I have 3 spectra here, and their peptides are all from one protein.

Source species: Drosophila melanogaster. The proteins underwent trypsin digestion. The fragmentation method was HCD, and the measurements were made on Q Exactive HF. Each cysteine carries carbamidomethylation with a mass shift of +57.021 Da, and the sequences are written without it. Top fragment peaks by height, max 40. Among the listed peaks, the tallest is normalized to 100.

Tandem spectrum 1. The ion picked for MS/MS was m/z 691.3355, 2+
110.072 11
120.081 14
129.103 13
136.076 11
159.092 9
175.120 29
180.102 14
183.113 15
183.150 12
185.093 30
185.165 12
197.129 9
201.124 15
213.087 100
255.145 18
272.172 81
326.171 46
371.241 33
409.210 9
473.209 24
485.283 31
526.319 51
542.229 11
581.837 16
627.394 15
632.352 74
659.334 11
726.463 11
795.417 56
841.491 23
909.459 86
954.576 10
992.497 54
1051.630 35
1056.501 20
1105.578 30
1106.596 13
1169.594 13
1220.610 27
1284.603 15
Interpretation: PDLM[+15.9949]NYFNVPR (99%)
Matched peaks:
- 175.120: y1
- 272.172: y2
- 371.241: y3
- 485.283: y4
- 632.352: y5
- 795.417: y6
- 909.459: y7
- 1056.501: y8
- 1284.603: y10
- 213.087: b2
- 326.171: b3
- 473.209: b4
- 255.145: y2-NH3
- 992.497: y8-CH4SO
- 1105.578: y9-CH4SO
- 1220.610: y10-CH4SO
- 409.210: b4-CH4SO
- 185.093: a2
- 659.334: prec-CH4SO²⁺
- 197.129: internal VP
- 120.081: immonium F
- 136.076: immonium Y

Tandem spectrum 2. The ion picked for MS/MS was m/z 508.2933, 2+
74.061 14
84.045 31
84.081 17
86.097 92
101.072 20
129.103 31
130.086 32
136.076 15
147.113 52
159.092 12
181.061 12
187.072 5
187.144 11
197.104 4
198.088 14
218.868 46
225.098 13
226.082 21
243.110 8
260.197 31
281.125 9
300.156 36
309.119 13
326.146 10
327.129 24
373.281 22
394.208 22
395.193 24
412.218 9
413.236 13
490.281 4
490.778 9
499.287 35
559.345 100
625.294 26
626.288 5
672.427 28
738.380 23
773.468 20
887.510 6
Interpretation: QNTIGELLK (99%)
Matched peaks:
- 147.113: y1
- 260.197: y2
- 373.281: y3
- 559.345: y5
- 672.427: y6
- 773.468: y7
- 887.510: y8
- 243.110: b2
- 129.103: y1-H2O
- 130.086: y1-NH3
- 225.098: b2-H2O
- 226.082: b2-NH3
- 326.146: b3-H2O
- 327.129: b3-NH3
- 625.294: b6-H2O
- 626.288: b6-NH3
- 738.380: b7-H2O
- 101.072: a1
- 499.287: prec-H2O²⁺
- 187.072: internal GE
- 300.156: internal IGE
- 413.236: internal IGEL
- 74.061: immonium T
- 84.045: immonium E-H2O
- 84.081: immonium K-NH3
- 86.097: immonium L/I

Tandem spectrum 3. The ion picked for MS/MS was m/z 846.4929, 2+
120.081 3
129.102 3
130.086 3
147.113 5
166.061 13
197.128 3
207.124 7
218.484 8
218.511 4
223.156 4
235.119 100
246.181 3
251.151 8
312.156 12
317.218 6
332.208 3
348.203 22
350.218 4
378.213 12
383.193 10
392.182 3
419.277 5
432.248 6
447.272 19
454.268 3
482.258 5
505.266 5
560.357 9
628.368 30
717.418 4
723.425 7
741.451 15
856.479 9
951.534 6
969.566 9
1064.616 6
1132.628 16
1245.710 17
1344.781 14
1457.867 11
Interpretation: PHLVIYLDLPVDAVK (99%)
Matched peaks:
- 147.113: y1
- 246.181: y2
- 317.218: y3
- 432.248: y4
- 628.368: y6
- 741.451: y7
- 856.479: y8
- 969.566: y9
- 1132.628: y10
- 1245.710: y11
- 1344.781: y12
- 1457.867: y13
- 235.119: b2
- 348.203: b3
- 447.272: b4
- 560.357: b5
- 723.425: b6
- 951.534: b8
- 1064.616: b9
- 129.102: y1-H2O
- 130.086: y1-NH3
- 207.124: a2
- 419.277: a4
- 197.128: internal PV
- 223.156: internal HL-CO
- 251.151: internal HL
- 312.156: internal PVD
- 350.218: internal HLV
- 383.193: internal PVDA
- 392.182: internal YLD
- 482.258: internal PVDAV
- 505.266: internal IYLD

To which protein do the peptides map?
NADH dehydrogenase [ubiquinone] 1 alpha subcomplex subunit 10, mitochondrial (ND-42, P91929).

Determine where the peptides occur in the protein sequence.
QNTIGELLK (220-228), PHLVIYLDLPVDAVK (229-243), PDLMNYFNVPR (344-354).

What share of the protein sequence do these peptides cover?
9%, that is 35 of 407 residues.